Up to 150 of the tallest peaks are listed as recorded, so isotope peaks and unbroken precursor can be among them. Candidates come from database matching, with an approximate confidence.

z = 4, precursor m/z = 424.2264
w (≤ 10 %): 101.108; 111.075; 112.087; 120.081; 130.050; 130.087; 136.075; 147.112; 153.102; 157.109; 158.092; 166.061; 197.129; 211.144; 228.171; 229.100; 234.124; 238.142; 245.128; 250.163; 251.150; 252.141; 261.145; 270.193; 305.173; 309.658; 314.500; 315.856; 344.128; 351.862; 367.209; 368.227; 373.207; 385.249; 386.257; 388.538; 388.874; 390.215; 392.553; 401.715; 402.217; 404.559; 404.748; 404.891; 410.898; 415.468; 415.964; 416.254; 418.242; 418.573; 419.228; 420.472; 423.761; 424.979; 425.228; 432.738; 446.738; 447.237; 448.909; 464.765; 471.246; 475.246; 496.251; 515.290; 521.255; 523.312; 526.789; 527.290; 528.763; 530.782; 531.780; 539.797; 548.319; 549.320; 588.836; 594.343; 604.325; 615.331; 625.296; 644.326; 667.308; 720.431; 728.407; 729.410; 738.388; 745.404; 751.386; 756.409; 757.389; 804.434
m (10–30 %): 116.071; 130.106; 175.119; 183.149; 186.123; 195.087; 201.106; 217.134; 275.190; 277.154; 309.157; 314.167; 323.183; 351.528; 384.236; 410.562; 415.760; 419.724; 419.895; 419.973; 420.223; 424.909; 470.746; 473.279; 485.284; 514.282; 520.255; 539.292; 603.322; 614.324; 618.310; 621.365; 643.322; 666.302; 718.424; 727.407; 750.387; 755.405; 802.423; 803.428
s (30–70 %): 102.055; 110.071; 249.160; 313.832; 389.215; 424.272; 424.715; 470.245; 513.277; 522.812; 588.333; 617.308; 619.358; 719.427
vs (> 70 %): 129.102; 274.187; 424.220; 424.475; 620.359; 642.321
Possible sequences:
1. RLNEEIHGKPMDVR (0.99)
Calculated mass: 1692.8730 Da | Matched intensity: 50% | Protein's organism: Akkermansia muciniphila | Order not shown by the fragments: R1-L2
Peak annotations: {"175.119": "y1", "274.187": "y2", "389.215": "y3", "520.255": "y4", "617.308": "y5", "309.157": "y5^2", "745.404": "y6", "373.207": "y6^2", "802.423": "y7", "401.715": "y7^2", "470.245": "y8^2", "313.832": "y8^3", "526.789": "y9^2", "351.528": "y9^3", "270.193": "b2", "384.236": "b3", "513.277": "b4", "642.321": "b5", "755.405": "b6", "446.738": "b7^2", "475.246": "b8^2", "539.292": "b9^2", "157.109": "y1-H2O", "158.092": "y1-NH3", "367.209": "b3-NH3", "496.251": "b4-NH3", "625.296": "b5-NH3", "530.782": "b9-NH3^2", "485.284": "a4", "614.324": "a5", "727.407": "a6", "419.724": "precursor-H2O^4", "419.973": "precursor-NH3^4", "186.123": "internal GK", "195.087": "internal HG", "201.106": "internal PM-CO", "229.100": "internal PM", "251.150": "internal IH", "323.183": "internal HGK", "344.128": "internal PMD", "101.108": "Imm-K", "102.055": "Imm-E", "110.071": "Imm-H", "112.087": "Imm-R-NH3", "111.075": "Imm-H+i", "275.190": "y2+i", "309.658": "y5^2+i", "314.167": "y8^3+i", "314.500": "y8^3+2i", "351.862": "y9^3+i", "390.215": "y3+i", "402.217": "y7^2+i", "420.223": "precursor-NH3^4+i", "420.472": "precursor-NH3^4+2i", "447.237": "b7^2+i", "470.746": "y8^2+i", "471.246": "y8^2+2i", "514.282": "b4+i", "515.290": "b4+2i", "521.255": "y4+i", "527.290": "y9^2+i", "539.797": "b9^2+i", "615.331": "a5+i", "618.310": "y5+i", "643.322": "b5+i", "644.326": "b5+2i", "728.407": "a6+i", "756.409": "b6+i", "803.428": "y7+i", "804.434": "y7+2i"}

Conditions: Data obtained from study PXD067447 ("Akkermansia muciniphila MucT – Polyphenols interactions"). Biological source: Akkermansia muciniphila ATCC BAA-835. The sample: strain: MucT (ATCC BAA-835); material: cells; medium: basal medium; treatment: vehicle control; time: 21 h. The enzyme used for digestion was trypsin. Note that the data were acquired on Orbitrap Exploris 480 with HCD fragmentation.